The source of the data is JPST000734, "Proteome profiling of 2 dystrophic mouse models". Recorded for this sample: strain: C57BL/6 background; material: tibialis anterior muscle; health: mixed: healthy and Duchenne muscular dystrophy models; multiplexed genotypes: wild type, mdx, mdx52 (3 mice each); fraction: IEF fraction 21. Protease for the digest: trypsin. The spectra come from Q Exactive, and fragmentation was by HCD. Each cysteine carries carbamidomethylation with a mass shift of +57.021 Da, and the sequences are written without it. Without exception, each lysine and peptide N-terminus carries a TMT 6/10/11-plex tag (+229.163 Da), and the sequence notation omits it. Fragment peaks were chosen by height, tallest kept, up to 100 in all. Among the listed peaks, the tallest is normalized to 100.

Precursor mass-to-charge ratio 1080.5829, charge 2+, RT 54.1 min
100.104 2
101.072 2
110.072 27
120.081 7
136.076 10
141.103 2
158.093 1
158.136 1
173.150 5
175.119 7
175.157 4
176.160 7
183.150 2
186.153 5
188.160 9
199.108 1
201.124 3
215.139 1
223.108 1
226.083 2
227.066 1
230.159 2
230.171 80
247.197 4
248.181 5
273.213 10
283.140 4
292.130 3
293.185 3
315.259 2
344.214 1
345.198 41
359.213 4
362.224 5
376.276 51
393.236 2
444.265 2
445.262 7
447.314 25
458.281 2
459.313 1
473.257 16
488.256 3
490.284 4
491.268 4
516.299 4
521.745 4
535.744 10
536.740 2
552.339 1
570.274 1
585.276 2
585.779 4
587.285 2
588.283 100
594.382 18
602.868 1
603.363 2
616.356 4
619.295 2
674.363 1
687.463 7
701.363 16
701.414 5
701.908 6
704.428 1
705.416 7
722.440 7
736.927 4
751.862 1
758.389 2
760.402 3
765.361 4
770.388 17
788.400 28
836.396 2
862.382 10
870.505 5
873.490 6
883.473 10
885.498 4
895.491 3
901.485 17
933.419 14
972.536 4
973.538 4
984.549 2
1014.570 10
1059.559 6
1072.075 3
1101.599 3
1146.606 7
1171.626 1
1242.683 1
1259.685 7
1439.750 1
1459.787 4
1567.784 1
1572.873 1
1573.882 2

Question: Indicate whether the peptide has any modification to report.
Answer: None to report.

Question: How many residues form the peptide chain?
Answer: Length: 15 residues.

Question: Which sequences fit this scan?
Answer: DQDISILSSSYQFAK
How sure: firm
Also possible: -

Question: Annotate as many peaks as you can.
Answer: 101.07 imm(Q), 120.08 imm(F), 136.08 imm(Y), 201.12 IS internal, 230.17 whole tag, 292.13 YQ internal, 345.20 b1, 376.28 y1, 445.26 a2, 447.31 y2, 473.26 b2, 570.27 b3-H2O, 588.28 b3, 594.38 y3, 701.36 b4, 704.43 y4-H2O, 705.42 y4-NH3, 722.44 y4, 760.40 a5, 770.39 b5-H2O, 788.40 b5, 873.49 a6, 883.47 b6-H2O, 885.50 y5, 901.49 b6, 972.54 y6, 973.54 y6 isotope, 1014.57 b7, 1059.56 y7, 1072.08 precursor-NH3²⁺, 1101.60 b8, 1146.61 y8, 1259.69 y9, 1572.87 y12, 1573.88 y12 isotope

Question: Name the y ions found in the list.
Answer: y1, y2, y3, y4, y5, y6, y7, y8, y9 and y12.

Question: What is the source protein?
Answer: Zinc finger FYVE domain-containing protein 16 (Zfyve16, Q80U44), residues 1426 to 1440.

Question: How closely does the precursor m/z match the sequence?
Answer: Expected m/z 1080.5831; deviation -0.2 ppm.

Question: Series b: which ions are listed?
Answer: b1, b2, b3, b4, b5, b6, b7 and b8.